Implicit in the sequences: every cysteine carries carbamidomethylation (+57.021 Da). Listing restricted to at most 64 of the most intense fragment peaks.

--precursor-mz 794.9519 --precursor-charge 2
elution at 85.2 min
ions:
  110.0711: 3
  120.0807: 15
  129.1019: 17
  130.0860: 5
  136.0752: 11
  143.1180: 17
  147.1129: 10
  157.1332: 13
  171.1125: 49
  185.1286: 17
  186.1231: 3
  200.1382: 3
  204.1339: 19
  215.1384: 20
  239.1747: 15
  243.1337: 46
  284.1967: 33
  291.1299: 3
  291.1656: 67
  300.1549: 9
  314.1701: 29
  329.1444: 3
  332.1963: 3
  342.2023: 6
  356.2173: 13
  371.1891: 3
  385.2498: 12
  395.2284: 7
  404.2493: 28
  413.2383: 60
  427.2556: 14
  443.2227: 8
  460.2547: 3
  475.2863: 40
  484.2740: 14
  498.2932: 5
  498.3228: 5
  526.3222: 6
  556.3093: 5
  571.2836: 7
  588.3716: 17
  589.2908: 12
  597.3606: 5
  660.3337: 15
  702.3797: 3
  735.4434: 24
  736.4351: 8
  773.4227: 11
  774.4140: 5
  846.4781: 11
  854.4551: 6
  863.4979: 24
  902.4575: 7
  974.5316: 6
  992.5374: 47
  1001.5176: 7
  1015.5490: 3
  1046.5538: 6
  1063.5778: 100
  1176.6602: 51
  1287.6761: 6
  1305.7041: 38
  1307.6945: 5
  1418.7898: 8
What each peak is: 147.1129: y1; 204.1339: y2; 291.1656: y3; 404.2493: y4; 475.2863: y5; 588.3716: y6; 735.4434: y7; 863.4979: y8; 992.5374: y9; 1063.5778: y10; 1176.6602: y11; 1305.7041: y12; 1418.7898: y13; 171.1125: b2; 284.1967: b3; 413.2383: b4; 526.3222: b5; 597.3606: b6; 854.4551: b8; 129.1019: y1-H2O; 130.0860: y1-NH3; 186.1231: y2-H2O; 846.4781: y8-NH3; 974.5316: y9-H2O; 1046.5538: y10-NH3; 395.2284: b4-H2O; 143.1180: a2; 157.1332: internal AI-CO; 185.1286: internal AI; 215.1384: internal IE-CO; 243.1337: internal IE; 314.1701: internal AIE; 329.1444: internal AEQ; 332.1963: internal FLA; 356.2173: internal IEI; 427.2556: internal AIEI; 460.2547: internal QFLA; 120.0807: Imm-F
Best candidate: VAIEIAEQFLAISGK
Conf.: confident
Theoretical neutral mass: 1587.8872 Da; Precursor mass error: +1.3 ppm; Backbone bonds with an ion: 13 of 14; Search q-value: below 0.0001; Taxon: Nasonia vitripennis; Precursor neutral mass: 1587.889 Da; Residues the ladder does not order: V1-A2

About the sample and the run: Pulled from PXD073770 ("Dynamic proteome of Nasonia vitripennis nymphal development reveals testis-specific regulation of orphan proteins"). The sample analysed here came from Nasonia vitripennis. Proteins were cut into peptides with trypsin. The instrument used was Q Exactive HF.